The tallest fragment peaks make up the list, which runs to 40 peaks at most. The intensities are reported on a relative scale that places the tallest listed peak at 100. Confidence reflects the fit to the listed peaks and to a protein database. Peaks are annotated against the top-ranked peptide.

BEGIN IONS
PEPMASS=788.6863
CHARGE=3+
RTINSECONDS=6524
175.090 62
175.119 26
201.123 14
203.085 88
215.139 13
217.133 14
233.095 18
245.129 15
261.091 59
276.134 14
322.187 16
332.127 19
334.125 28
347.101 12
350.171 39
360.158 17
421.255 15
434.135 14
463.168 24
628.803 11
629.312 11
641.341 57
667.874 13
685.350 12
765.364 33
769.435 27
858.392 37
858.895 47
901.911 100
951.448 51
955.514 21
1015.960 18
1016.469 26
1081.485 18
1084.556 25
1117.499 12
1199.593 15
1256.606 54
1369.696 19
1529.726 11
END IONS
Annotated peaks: 175.090 = a2; 175.119 = y1; 203.085 = b2; 233.095 = int. ME-CO; 261.091 = int. ME; 322.187 = y2; 332.127 = int. AME; 334.125 = b3; 347.101 = int. GEC(+57.02); 360.158 = int. MEV; 421.255 = y3; 434.135 = int. SGEC(+57.02); 463.168 = b4; 628.803 = y10^2; 641.341 = y5; 685.350 = y11^2; 765.364 = y12^2; 769.435 = y6; 858.392 = y14^2; 858.895 = y14^2 13C; 901.911 = y15^2; 951.448 = y16^2; 955.514 = y7; 1015.960 = y17^2; 1016.469 = y17^2 13C; 1081.485 = y18^2; 1084.556 = y8; 1199.593 = y9; 1256.606 = y10; 1369.696 = y11; 1529.726 = y12
Candidate: MAMEVSGEC(+57.02)LGDEWKGYVFR
P(correct): 0.99
Mods: carbamidomethylation on C9
Elemental formula: C103H154N26O32S3
Precursor mass error: -0.6 ppm
Explained intensity: 87%
Cleavages seen: 16 of 19
Protein match: 40S ribosomal protein S6 (NEMVEDRAFT_v1g245093, A7SGC3)
Residues: 32-51
Protein's organism: Nematostella vectensis
Observed mass: 2363.037 Da
Order not shown by the fragments: M1-A2, G7-E8, G16-Y17

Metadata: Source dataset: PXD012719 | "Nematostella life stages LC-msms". This sample is of Nematostella vectensis origin. Proteins were proteolysed with trypsin. Acquired on Q Exactive with HCD.